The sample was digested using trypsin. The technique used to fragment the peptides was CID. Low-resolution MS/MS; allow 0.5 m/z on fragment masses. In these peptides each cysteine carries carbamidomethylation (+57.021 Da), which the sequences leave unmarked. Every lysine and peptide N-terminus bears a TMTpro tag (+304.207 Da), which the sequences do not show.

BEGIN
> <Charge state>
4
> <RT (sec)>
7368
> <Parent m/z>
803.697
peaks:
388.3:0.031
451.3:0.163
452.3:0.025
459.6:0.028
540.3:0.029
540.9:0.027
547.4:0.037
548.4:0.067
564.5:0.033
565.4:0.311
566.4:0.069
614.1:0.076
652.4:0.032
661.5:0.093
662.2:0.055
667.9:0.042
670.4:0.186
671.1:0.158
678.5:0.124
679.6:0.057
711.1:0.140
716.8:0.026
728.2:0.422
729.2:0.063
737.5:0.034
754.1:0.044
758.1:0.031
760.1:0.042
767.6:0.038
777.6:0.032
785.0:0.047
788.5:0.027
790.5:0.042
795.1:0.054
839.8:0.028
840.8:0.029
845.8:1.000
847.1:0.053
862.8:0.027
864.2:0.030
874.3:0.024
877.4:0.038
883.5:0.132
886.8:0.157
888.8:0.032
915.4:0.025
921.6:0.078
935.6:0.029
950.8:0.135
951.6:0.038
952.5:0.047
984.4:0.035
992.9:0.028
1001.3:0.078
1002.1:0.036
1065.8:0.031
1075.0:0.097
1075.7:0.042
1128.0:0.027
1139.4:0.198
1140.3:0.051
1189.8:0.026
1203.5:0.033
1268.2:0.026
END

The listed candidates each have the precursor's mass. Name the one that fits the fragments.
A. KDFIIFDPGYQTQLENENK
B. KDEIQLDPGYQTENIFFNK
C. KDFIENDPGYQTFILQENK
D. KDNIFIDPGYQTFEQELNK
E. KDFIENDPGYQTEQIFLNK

KDNIFIDPGYQTFEQELNK, candidate D.

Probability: 99%
What each peak is: 451.3 is y1, 452.3 is y1 M+1, 547.4 is y2-H2O, 548.4 is y2-NH3, 565.4 is y2, 566.4 is y2 M+1, 661.5 is y3-NH3 or b6-H2O^2, 670.4 is b6^2, 678.5 is y3, 679.6 is y3 M+1, 728.2 is b7^2, 737.5 is b1, 790.5 is y4-NH3, 886.8 is b10^2, 935.6 is y5, 950.8 is b11^2, 1001.3 is b12^2, 1075.0 is b13^2, 1139.4 is b14^2